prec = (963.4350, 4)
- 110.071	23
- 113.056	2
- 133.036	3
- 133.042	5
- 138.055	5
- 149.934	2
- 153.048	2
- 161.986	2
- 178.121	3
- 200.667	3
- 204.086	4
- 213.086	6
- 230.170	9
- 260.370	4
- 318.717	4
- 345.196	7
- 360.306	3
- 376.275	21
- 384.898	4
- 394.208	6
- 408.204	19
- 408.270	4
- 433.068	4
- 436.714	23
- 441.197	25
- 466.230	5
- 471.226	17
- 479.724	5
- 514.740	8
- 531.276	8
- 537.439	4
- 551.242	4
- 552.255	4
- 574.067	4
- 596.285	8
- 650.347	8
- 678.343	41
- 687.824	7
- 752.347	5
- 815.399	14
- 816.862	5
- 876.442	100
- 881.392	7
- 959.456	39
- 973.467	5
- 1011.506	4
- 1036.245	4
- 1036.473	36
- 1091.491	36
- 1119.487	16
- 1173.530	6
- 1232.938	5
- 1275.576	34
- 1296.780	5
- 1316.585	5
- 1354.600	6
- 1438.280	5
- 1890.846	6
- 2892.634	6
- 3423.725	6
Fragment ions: y1 = 376.275 | y5 = 876.442 | y6 = 1036.473 | y7 = 1173.530 | b1 = 345.196 | b2 = 531.276 | b3 = 678.343 | b4 = 815.399 | b4²⁺ = 408.204 | b5²⁺ = 436.714 | b6 = 959.456 | b7 = 1119.487 | b9 = 1275.576 | b10²⁺ = 687.824 | b11²⁺ = 752.347 | b12²⁺ = 816.862 | b13²⁺ = 881.392 | b6-H2O²⁺ = 471.226 | b7-H2O²⁺ = 551.242 | a3 = 650.347 | a7 = 1091.491 | internal PD = 213.086 | internal PDID = 441.197 | imm(H) = 110.071 | imm(C(cam)) = 133.042 | cleaved tag = 230.170
Best candidate: [TMT6plex]-DWFHGSC[Carbamidomethyl]VGVEEEEAPDIDIYHC[Carbamidomethyl]PNC[Carbamidomethyl]EK[TMT6plex]
Match confidence: 99%
Mods: a TMT 6/10/11-plex tag on the N-terminus, carbamidomethylation on C7, carbamidomethylation on C23, carbamidomethylation on C26 and a TMT 6/10/11-plex tag on K28
Elemental formula: C161[13C]8H246N40[15N]2O55S3
Mass error: -0.2 ppm
Backbone bonds with an ion: 16 of 27
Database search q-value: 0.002
Protein match: Lysine-specific demethylase PHF2 (PHF2, O75151)
Residues: 28-55
Observed mass: 3849.711 Da

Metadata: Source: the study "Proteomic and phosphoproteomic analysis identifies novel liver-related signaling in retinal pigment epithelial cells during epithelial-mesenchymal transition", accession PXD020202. Origin (species): Homo sapiens. The peptides come from proteins digested with trypsin. These spectra were measured on Q Exactive. Fragment m/z values are singly charged equivalents where a charge could be assigned, and as recorded otherwise.